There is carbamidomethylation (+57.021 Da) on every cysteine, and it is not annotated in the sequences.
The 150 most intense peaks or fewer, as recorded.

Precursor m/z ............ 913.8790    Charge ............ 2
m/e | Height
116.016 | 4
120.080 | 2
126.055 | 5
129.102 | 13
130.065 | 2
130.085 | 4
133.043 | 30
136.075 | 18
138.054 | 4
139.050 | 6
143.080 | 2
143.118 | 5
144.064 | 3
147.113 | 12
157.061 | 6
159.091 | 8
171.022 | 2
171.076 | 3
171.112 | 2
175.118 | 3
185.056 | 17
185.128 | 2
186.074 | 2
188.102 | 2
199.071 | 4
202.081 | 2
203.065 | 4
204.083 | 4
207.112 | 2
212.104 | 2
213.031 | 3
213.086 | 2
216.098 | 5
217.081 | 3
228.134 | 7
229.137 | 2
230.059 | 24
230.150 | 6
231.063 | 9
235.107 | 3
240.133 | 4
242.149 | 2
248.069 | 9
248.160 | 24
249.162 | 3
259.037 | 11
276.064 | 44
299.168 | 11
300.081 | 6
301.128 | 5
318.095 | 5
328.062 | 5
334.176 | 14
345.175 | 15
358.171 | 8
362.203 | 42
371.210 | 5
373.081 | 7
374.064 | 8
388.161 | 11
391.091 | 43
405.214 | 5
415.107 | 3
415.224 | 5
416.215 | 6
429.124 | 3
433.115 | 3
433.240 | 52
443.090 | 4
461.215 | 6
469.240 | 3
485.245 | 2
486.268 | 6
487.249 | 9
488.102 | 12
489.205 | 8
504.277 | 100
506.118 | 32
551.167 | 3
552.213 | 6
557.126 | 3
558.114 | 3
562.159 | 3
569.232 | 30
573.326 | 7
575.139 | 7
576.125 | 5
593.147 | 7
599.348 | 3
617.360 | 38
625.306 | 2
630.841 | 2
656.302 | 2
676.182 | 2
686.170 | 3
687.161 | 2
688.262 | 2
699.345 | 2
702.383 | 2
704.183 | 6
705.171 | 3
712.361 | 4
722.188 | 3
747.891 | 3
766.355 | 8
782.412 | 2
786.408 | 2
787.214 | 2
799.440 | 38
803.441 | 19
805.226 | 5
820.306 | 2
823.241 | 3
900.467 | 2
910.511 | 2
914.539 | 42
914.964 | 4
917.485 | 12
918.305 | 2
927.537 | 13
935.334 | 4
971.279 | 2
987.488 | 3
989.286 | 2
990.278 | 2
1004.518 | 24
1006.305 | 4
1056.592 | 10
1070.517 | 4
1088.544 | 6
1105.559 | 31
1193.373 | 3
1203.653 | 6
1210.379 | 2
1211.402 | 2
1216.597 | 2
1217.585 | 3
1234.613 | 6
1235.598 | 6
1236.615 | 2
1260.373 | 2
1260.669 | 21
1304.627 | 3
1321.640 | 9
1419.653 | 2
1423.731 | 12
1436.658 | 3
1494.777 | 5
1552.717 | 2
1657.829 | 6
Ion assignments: 129.102: y1-H2O | 130.085: y1-NH3 | 133.043: a1 | 143.080: int. AA | 147.113: y1 | 159.091: imm W | 185.056: int. DS-H2O | 185.128: int. IA | 188.102: int. NT-CO | 199.071: int. SE-H2O | 202.081: int. SN | 203.065: int. DS | 216.098: int. NT | 217.081: int. SE | 230.150: y2-H2O | 231.063: int. DD | 248.069: a2 | 248.160: y2 | 249.162: y2 M+1 | 276.064: b2 | 300.081: int. DDS-H2O | 301.128: int. NW | 318.095: int. DDS | 345.175: y3-NH3 | 358.171: int. AANT | 362.203: y3 | 371.210: int. WIA | 373.081: b3-H2O | 388.161: int. SNW | 391.091: b3 | 415.224: y4-H2O | 416.215: y4-NH3 | 433.240: y4 | 486.268: y5-H2O | 487.249: y5-NH3 | 488.102: b4-H2O | 489.205: int. TSNW | 504.277: y5 | 506.118: b4 | 575.139: b5-H2O | 593.147: b5 | 599.348: y6-H2O | 617.360: y6 | 704.183: b6-H2O | 722.188: b6 | 786.408: y7-NH3 | 803.441: y7 | 805.226: b7-H2O | 823.241: b7 | 917.485: y8 | 987.488: y9-NH3 | 1004.518: y9 | 1006.305: b9-H2O | 1088.544: y10-NH3 | 1105.559: y10 | 1193.373: b10-NH3 | 1210.379: b10 | 1216.597: y11-H2O | 1217.585: y11-NH3 | 1234.613: y11 | 1321.640: y12 | 1436.658: y13
First choice: CDDDSETSNWIAANTK - near certain
Calculated mass: 1825.7425 Da
Backbone bonds with an ion: 14 of 15
Neutral mass: 1825.743 Da

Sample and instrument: For digestion, trypsin was used. Mass spectrometer used: Orbitrap Fusion Lumos.